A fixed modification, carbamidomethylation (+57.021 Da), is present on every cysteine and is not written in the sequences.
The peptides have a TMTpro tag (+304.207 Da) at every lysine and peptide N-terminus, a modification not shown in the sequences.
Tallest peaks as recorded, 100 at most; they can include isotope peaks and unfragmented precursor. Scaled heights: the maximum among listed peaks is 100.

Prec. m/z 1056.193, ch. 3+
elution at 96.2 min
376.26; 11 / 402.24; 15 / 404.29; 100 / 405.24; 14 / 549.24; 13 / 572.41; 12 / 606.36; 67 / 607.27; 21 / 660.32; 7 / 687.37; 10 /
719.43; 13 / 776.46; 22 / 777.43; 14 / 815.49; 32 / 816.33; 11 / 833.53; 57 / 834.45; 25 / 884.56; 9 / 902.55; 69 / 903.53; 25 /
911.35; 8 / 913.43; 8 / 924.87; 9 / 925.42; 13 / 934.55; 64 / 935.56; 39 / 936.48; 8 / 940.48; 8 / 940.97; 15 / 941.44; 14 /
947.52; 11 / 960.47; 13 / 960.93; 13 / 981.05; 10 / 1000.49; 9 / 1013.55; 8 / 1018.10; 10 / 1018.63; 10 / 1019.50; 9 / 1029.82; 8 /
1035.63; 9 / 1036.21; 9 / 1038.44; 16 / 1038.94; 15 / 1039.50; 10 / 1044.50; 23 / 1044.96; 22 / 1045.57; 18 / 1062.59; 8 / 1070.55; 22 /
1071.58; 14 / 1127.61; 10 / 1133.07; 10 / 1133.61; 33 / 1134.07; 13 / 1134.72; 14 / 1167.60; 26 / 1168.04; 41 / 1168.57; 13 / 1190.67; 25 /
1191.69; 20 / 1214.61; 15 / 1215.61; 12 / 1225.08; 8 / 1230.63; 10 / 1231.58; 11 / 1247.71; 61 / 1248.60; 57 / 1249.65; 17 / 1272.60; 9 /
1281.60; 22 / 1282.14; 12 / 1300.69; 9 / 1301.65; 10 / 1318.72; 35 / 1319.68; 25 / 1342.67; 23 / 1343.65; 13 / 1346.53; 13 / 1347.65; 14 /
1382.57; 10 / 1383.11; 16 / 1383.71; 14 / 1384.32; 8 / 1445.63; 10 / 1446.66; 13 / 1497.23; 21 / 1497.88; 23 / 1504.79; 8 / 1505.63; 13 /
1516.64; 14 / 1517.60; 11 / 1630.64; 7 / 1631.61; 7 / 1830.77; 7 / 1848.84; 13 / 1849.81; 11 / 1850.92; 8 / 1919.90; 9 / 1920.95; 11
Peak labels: a1 (376.26), y3 (402.24), b1 (404.29), b1 13C (405.24), y4 (549.24), b3 (572.41), y5 (606.36), y5 13C (607.27), y14^2 (660.32), b4 (687.37), y6 (719.43), y7 (776.46), y7 13C (777.43), b5 (815.49), b5 13C (816.33), y8 (833.53), y8 13C (834.45), b6-18 (884.56), b6 (902.55), b6 13C (903.53), y18^2 (913.43), y9 (934.55), y9 13C (935.56), b17^2 (960.47), y10 (1062.59), b8 (1070.55), b8 13C (1071.58), b9 (1127.61), y24^2 (1133.07), y11 (1133.61), b22^2 (1168.04), y12 (1190.67), y12 13C (1191.69), b10 (1214.61), b10 13C (1215.61), b24^2 (1225.08), y13-17 (1230.63), y13 (1247.71), y13 13C (1248.60), y14-18 or b26-18^2 (1300.69), y14-17 (1301.65), y14 (1318.72), y14 13C (1319.68), b12 (1342.67), b12 13C (1343.65), b27^2 (1383.11), b29^2 (1497.23), b16-18 (1830.77), b16 (1848.84), b16 13C (1849.81), b17 (1919.90), b17 13C (1920.95)
First choice: VPADQSPAGSGAYEDVAGGAQTGGLGFNLR (prob. 99%)
Modified residues: only the fixed ones | Formula: C130[13C]7H213N37[15N]2O47 | Calculated mass: 3165.5652 Da | Matched intensity: 67% | Bonds covered: 22 of 29 | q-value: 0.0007 | Source protein: Tyrosine-protein phosphatase non-receptor type 18 (PTPN18, Q99952) | Taxon: Homo sapiens | Observed mass: 3165.557 Da | Residues whose order the peaks leave open: P2-A3, P7-A8, G11-A12, Y13-V16, N28-L29

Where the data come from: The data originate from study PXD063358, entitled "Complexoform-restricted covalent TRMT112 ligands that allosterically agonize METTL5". This one is from Homo sapiens. Sample details: strain: Ramos; material: cells; extract: streptavidin enrichment of probe-labelled proteins (protein-directed ABPP); method: TMT multiplex, MS3, Orbitrap; multiplexed conditions: DMSO or competitors FWG-1A, FWG-1B, FWG-2A, FWG-2B (50 µM, 3 h) followed by alkyne probes FWG-3A, FWG-3B, FWG-4A, FWG-4B (10 µM, 1 h); fraction: 06. Proteins were subjected to digestion with trypsin. Dissociation method: CID. Fragment m/z values are accurate only to about 0.5.